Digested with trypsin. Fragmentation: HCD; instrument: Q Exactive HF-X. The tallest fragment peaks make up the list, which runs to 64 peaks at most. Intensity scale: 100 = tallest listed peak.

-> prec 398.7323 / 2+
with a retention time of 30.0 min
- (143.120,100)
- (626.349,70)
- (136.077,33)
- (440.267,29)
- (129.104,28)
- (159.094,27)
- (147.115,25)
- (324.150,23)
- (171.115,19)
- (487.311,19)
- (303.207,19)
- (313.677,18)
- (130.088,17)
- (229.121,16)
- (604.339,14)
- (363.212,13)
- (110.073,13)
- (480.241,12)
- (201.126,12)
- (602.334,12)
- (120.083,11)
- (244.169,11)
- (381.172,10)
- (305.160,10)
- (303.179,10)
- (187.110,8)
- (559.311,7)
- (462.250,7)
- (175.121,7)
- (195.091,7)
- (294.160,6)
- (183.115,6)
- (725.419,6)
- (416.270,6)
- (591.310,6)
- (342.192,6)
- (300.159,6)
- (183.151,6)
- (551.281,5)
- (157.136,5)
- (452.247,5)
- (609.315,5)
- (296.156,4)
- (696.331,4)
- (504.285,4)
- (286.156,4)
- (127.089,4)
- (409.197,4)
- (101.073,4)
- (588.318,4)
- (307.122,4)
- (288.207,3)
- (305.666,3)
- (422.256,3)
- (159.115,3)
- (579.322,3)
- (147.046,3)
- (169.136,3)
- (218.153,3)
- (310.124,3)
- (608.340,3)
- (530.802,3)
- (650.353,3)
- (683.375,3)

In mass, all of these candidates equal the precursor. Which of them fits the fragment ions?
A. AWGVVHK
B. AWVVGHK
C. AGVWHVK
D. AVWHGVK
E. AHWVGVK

Candidate D.

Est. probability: 0.99
Peak labels: y1+ (147.115); y3+ (303.207); y4+ (440.267); y5+ (626.349); y5++ (313.677); y6+ (725.419); y6++ (363.212); b2+ (171.115); b5+ (551.281); b6+ (650.353); y1-H2O+ (129.104); y1-NH3+ (130.088); y4-H2O+ (422.256); a2+ (143.120); int. HG (195.091); int. VW (286.156); int. HGV (294.160); int. WH-CO (296.156); int. WH (324.150); int. WHG (381.172); int. VWHG (480.241); imm(H) (110.073); imm(W) (159.094)